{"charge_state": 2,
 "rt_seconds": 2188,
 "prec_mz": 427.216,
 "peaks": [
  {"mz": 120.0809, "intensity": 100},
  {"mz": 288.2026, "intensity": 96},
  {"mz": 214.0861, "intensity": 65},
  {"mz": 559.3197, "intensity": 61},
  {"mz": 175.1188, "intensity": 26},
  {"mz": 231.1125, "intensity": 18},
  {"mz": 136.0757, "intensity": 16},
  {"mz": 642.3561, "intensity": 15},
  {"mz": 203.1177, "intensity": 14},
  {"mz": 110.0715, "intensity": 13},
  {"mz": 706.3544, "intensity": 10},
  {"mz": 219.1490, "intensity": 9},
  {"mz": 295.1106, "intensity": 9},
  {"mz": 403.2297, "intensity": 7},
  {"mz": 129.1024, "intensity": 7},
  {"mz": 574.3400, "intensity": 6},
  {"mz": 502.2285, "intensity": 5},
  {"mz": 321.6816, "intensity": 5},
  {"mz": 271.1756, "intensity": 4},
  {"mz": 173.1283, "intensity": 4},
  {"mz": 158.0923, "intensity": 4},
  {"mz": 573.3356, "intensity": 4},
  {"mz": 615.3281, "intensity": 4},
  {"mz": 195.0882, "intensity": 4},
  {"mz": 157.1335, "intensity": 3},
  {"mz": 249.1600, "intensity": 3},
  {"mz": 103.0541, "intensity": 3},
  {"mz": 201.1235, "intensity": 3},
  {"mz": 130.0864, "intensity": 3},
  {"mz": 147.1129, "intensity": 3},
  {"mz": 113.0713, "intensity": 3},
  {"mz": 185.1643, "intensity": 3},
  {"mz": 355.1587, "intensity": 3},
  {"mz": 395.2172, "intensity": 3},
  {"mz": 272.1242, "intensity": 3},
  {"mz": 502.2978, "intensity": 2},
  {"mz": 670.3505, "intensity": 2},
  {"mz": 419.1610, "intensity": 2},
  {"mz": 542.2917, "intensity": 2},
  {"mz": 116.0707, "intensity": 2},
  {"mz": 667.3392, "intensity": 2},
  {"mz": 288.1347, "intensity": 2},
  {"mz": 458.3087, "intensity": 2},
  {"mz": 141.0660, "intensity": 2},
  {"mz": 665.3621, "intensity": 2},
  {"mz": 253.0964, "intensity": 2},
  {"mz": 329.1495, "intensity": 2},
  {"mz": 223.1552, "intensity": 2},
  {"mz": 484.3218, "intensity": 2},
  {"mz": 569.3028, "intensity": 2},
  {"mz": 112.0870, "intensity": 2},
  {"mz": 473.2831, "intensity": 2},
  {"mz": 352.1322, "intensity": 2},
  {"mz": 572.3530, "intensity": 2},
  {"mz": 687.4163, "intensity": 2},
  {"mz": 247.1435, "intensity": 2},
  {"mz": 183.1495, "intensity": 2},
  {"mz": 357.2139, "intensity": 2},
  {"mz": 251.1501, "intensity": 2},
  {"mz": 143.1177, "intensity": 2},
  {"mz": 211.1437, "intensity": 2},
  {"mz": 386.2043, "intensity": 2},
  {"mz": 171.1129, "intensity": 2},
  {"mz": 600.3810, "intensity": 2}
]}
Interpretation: FM(+15.99)GVDIR - near certain, 99%
Formula: C37H60N10O11S; Intensity explained: 63%; Bonds covered: 6 of 6; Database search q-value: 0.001
Peak labels: 120.0809 is F immonium | 288.2026 is y2 | 559.3197 is y5 | 175.1188 is y1 | 231.1125 is b2-CH4SO | 642.3561 is y6-CH4SO | 706.3544 is y6 | 295.1106 is b2 | 403.2297 is y3 | 502.2285 is b5-CH4SO | 271.1756 is y2-NH3 | 158.0923 is y1-NH3 | 395.2172 is precursor-CH4SO++ | 272.1242 is int(GVD) | 502.2978 is y4 | 419.1610 is int(M(+15.99)GVD) | 542.2917 is y5-NH3 | 288.1347 is b3-CH4SO | 112.0870 is R-NH3 immonium | 352.1322 is b3 | 386.2043 is y3-NH3

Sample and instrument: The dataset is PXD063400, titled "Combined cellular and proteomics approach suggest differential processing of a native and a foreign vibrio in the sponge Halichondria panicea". The sample: organism: Halichondria panicea; material: dissociated sponge cells. Proteins were cut into peptides with trypsin. Acquisition details: instrument Q Exactive Plus, fragmentation HCD.